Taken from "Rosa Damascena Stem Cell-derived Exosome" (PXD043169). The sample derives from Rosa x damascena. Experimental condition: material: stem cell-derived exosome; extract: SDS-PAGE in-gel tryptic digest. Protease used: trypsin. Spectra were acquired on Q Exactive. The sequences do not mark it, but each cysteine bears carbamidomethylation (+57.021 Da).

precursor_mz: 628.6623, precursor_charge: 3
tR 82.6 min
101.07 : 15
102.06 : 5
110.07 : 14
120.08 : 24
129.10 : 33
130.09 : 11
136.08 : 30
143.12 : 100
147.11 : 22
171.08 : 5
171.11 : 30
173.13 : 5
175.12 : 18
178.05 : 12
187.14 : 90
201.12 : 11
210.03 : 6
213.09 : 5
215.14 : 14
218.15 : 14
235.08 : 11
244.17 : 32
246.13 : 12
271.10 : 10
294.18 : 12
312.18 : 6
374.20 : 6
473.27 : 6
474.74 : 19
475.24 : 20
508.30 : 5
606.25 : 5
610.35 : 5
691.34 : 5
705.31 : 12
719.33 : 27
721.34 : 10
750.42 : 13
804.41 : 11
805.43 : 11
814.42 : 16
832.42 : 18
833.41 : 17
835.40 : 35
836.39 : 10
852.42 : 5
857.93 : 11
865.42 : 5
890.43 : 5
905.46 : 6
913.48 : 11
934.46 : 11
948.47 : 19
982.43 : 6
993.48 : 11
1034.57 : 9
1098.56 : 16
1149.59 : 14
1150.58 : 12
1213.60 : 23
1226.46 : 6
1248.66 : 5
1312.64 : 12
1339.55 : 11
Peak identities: 101.07 is immonium Q | 102.06 is immonium E | 110.07 is immonium H | 143.12 is a2 | 171.11 is b2 | 175.12 is y1 | 312.18 is y2 | 508.30 is y4-CH4SO | 814.42 is y6 | 913.48 is y7 | 1034.57 is y9-CH4SO | 1098.56 is y9 | 1149.59 is y10-CH4SO | 1213.60 is y10 | 1248.66 is y11-CH4SO
Match: AVGGSSLVDGQVELM[+15.9949]LHR
Posterior probability: 0.85
Neutral mass: 1882.965 Da; Residues whose order the peaks leave open: A1-V2, G3-V8, G10-Q11, E13-L16